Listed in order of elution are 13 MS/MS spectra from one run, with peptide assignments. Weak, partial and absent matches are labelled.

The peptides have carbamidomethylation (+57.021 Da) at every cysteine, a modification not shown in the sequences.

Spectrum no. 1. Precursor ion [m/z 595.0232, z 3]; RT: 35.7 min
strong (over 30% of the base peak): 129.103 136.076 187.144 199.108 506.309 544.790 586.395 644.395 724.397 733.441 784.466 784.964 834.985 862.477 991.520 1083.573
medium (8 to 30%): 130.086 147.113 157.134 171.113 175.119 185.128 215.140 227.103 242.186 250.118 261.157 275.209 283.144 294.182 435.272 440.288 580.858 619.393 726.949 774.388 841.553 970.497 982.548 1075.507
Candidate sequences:
1. ITDENRLVAALPTLKK isolated at M+1, 0.99
Fragment matches: 147.113 [y1] | 275.209 [y2] | 586.395 [y5] | 841.553 [y8] | 726.949 [y13 2+] | 784.466 [y14 2+] | 834.985 [y15 2+] | 215.140 [b2] | 1083.573 [b10] | 129.103 [y1-H2O] | 130.086 [y1-NH3] | 187.144 [a2] | 440.288 [internal-PTLK] | 784.964 [y14 2+ isotope]

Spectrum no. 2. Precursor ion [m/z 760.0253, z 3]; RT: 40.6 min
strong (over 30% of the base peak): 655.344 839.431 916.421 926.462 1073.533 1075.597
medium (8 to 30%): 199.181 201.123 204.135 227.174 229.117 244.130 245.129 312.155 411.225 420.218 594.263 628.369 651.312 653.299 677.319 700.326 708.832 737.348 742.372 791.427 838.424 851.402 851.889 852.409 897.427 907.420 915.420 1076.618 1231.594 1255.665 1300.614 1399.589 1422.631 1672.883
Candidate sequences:
1. DGDKGLNTGGMGTFSPSPFYTK isolated at M+1, 0.90
Fragment matches: 411.225 [y3] | 655.344 [y5] | 742.372 [y6] | 839.431 [y7] | 420.218 [y7 2+] | 926.462 [y8] | 1073.533 [y9] | 1231.594 [y11] | 700.326 [b7] | 915.420 [b10] | 244.130 [internal-DK] | 245.129 [internal-PF] | 916.421 [b10 isotope]

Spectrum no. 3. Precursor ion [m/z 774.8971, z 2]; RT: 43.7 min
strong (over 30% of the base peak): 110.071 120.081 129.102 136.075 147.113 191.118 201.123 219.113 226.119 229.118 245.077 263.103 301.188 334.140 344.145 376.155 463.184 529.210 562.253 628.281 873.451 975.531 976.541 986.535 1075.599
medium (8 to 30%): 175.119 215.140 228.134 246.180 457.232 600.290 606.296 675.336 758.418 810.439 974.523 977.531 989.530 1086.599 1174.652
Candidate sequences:
1. AFDEVLVPAGMGDVK isolated at M+1, 0.99
Fragment matches: 147.113 [y1] | 246.180 [y2] | 606.296 [y6] | 873.451 [y9] | 986.535 [y10] | 219.113 [b2] | 334.140 [b3] | 463.184 [b4] | 562.253 [b5] | 675.336 [b6] | 129.102 [y1-H2O] | 191.118 [a2] | 226.119 [internal-PAG] | 344.145 [internal-DEV] | 457.232 [internal-DEVL] | 529.210 [internal-PAGMGD] | 120.081 [immonium F]

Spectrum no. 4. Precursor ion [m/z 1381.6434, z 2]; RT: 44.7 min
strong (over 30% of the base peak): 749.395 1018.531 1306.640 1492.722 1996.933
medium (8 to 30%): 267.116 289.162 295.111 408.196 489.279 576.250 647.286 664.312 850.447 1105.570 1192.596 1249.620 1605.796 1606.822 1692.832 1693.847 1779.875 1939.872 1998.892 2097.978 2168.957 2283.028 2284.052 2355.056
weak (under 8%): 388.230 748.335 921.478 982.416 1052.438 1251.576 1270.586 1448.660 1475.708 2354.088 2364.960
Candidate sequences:
1. MYIANATGCSSIWGGSSPATPYTVNR isolated at M+1, 0.99
Fragment matches: 289.162 [y2] | 388.230 [y3] | 489.279 [y4] | 749.395 [y6] | 850.447 [y7] | 921.478 [y8] | 1018.531 [y9] | 1105.570 [y10] | 1192.596 [y11] | 1249.620 [y12] | 1306.640 [y13] | 1492.722 [y14] | 1605.796 [y15] | 1692.832 [y16] | 1779.875 [y17] | 1996.933 [y19] | 2097.978 [y20] | 2283.028 [y22] | 2354.088 [y23] | 295.111 [b2] | 408.196 [b3] | 664.312 [b6] | 982.416 [b9] | 1475.708 [y14-NH3] | 576.250 [b5-NH3] | 647.286 [b6-NH3] | 748.335 [b7-NH3] | 267.116 [a2] | 1693.847 [y16 isotope]

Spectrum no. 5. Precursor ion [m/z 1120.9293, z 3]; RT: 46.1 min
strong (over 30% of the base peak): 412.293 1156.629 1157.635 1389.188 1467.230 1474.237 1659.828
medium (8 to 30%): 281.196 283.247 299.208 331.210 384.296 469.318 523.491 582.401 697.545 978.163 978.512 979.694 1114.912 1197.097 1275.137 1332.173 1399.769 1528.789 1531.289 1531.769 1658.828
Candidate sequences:
1. GKIIGIDLGTTNSCVAVMEGGKPTVITN(deam)AEGVR isolated at M+2, 0.85
2. another sequence or form, 0.15
Fragment matches: 331.210 [y3] | 1157.635 [y11] | 1399.769 [y14] | 1528.789 [y15] | 1659.828 [y16] | 1275.137 [y25 2+] | 1389.188 [y27 2+] | 1474.237 [y29 2+] | 299.208 [b3] | 412.293 [b4] | 469.318 [b5] | 582.401 [b6] | 281.196 [b3-H2O]

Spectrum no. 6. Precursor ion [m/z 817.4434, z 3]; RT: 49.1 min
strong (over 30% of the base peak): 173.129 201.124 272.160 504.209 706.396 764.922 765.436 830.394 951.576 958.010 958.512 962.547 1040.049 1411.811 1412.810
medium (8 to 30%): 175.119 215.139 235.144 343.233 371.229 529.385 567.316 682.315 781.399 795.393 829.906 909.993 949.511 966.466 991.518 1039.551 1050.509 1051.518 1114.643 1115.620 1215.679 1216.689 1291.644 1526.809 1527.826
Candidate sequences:
1. SIAVYPGSFDPVTYGHLDIIKR isolated at M+2, 0.99
Fragment matches: 175.119 [y1] | 529.385 [y4] | 951.576 [y8] | 1114.643 [y9] | 1215.679 [y10] | 1411.811 [y12] | 958.010 [y17 2+] | 1039.551 [y18 2+] | 201.124 [b2] | 272.160 [b3] | 371.229 [b4] | 173.129 [a2] | 343.233 [a4] | 504.209 [internal-PGSFD] | 958.512 [y17 2+ isotope] | 1040.049 [y18 2+ isotope] | 1216.689 [y10 isotope] | 1412.810 [y12 isotope]

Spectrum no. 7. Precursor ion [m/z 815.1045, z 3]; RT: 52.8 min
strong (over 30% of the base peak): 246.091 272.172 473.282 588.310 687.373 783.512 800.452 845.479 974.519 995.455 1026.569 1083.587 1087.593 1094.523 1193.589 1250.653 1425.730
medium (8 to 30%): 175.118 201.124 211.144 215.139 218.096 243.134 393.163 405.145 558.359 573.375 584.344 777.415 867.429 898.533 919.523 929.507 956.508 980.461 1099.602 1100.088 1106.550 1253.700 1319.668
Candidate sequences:
1. MNFNVAVIKGDGIGPEIVDQAVR isolated at M+1, 0.95
Fragment matches: 175.118 [y1] | 473.282 [y4] | 588.310 [y5] | 687.373 [y6] | 800.452 [y7] | 929.507 [y8] | 1026.569 [y9] | 1083.587 [y10] | 1253.700 [y12] | 1425.730 [y14] | 777.415 [y15 2+] | 246.091 [b2] | 393.163 [b3] | 218.096 [a2]

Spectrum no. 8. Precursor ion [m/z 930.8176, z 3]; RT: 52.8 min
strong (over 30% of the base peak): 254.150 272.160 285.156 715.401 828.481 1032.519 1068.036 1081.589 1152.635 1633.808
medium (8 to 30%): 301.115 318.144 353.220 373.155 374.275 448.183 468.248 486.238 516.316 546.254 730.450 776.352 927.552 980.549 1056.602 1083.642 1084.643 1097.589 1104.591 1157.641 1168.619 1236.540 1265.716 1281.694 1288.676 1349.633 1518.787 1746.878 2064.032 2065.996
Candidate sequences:
1. GITVNAVAPGYIDTEMTEVLPEDVKK isolated at M+1, 0.95
Fragment matches: 374.275 [y3] | 715.401 [y6] | 828.481 [y7] | 927.552 [y8] | 1056.602 [y9] | 1157.641 [y10] | 1288.676 [y11] | 1518.787 [y13] | 1633.808 [y14] | 1746.878 [y15] | 2064.032 [y18] | 1032.519 [y18 2+] | 1068.036 [y19 2+] | 272.160 [b3] | 254.150 [b3-H2O] | 353.220 [b4-H2O] | 468.248 [b5-NH3] | 285.156 [internal-VNA] | 318.144 [internal-PGY] | 546.254 [internal-PGYID]

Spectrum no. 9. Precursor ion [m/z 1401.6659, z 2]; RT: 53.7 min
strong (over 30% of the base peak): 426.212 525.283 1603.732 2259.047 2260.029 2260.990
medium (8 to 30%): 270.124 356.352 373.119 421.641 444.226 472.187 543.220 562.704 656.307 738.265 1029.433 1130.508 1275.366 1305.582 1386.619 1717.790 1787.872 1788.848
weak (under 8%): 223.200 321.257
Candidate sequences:
1. GVWTVPCDVALPCATQNELDIEDAK isolated at M+1, 0.60
2. another sequence or form, 0.40
Fragment matches: 1603.732 [y14] | 1787.872 [y16] | 2259.047 [y20] | 444.226 [b4] | 426.212 [b4-H2O] | 525.283 [b5-H2O] | 373.119 [internal-PCD] | 472.187 [internal-VPCD] | 543.220 [internal-PCDVA] | 656.307 [internal-PCDVAL]

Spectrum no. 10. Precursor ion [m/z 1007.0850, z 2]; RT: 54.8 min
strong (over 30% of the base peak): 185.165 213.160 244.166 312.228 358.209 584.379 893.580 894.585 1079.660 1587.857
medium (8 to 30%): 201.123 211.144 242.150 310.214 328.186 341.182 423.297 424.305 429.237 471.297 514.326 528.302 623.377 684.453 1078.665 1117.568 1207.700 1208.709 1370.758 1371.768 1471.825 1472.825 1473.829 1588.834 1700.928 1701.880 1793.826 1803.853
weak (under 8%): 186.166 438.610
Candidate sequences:
1. LVVIDTYEGQPLVLINPK isolated at M+2, 0.99
Fragment matches: 244.166 [y2] | 358.209 [y3] | 471.297 [y4] | 584.379 [y5] | 893.580 [y8] | 1078.665 [y10] | 1207.700 [y11] | 1370.758 [y12] | 1471.825 [y13] | 213.160 [b2] | 312.228 [b3] | 341.182 [y3-NH3] | 623.377 [b6-H2O] | 185.165 [a2] | 211.144 [internal-PL] | 310.214 [internal-PLV] | 328.186 [internal-VID] | 423.297 [internal-PLVL] | 429.237 [internal-VIDT] | 186.166 [a2 isotope] | 894.585 [y8 isotope] | 1079.660 [y10 isotope] | 1208.709 [y11 isotope] | 1371.768 [y12 isotope] | 1472.825 [y13 isotope] | 1473.829 [y13 2nd isotope]

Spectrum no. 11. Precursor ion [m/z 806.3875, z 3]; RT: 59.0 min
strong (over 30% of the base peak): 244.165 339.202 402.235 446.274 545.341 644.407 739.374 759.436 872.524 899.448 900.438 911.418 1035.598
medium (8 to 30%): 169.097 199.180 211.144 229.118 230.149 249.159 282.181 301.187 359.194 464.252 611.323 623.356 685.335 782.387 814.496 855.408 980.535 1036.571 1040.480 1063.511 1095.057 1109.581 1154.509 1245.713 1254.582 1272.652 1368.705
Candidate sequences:
1. SALDDLGLDYVVNEGDGAFYGPK isolated at M+2, 0.90
Fragment matches: 244.165 [y2] | 301.187 [y3] | 464.252 [y4] | 611.323 [y5] | 739.374 [y7] | 911.418 [y9] | 1040.480 [y10] | 1154.509 [y11] | 900.438 [b9] | 1063.511 [b10]

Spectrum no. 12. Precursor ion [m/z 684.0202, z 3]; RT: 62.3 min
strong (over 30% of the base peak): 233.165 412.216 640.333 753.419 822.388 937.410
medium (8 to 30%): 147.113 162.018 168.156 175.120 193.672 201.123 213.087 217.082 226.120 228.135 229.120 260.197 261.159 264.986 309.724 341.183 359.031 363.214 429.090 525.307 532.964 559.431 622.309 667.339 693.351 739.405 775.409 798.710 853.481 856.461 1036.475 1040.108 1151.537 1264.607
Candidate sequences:
1. FLPDKAIDLVDEACAMIK isolated at M+1, 0.99
Fragment matches: 147.113 [y1] | 260.197 [y2] | 622.309 [y5] | 693.351 [y6] | 822.388 [y7] | 937.410 [y8] | 1036.475 [y9] | 1264.607 [y11] | 261.159 [b2] | 233.165 [a2] | 201.123 [internal-ID-CO] | 213.087 [internal-PD] | 229.120 [internal-ID] | 341.183 [internal-PDK] | 412.216 [internal-PDKA] | 525.307 [internal-PDKAI] | 640.333 [internal-PDKAID]

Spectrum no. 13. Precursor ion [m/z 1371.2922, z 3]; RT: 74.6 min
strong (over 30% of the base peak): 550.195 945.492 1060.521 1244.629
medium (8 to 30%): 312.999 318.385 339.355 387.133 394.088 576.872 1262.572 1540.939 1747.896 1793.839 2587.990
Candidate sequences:
1. EM(ox)QYLYTDGELFHFMDPETFDQIALDPDTIGDSLK isolated at M+1, 0.60
2. another sequence or form, 0.40
Fragment matches: 945.492 [y9] | 1060.521 [y10] | 1244.629 [y12] | 1747.896 [y16] | 387.133 [b3-H2O] | 550.195 [b4-H2O]

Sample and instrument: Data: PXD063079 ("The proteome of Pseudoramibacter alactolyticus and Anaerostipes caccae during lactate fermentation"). The study covers Anaerostipes caccae and Pseudoramibacter alactolyticus. Mid-exponential cell pellets lysed by bead beating in deoxycholate/B-PER, TCA precipitation, reduction/alkylation, trypsin digestion, C18 tip cleanup; label-free nanoLC-MS/MS on Q Exactive, C18, positive mode, Top10 DDA. Experimental condition: material: cells; time: mid-exponential phase. The sample was digested using trypsin. The peptide ions were fragmented by HCD; the mass spectrometer was Q Exactive.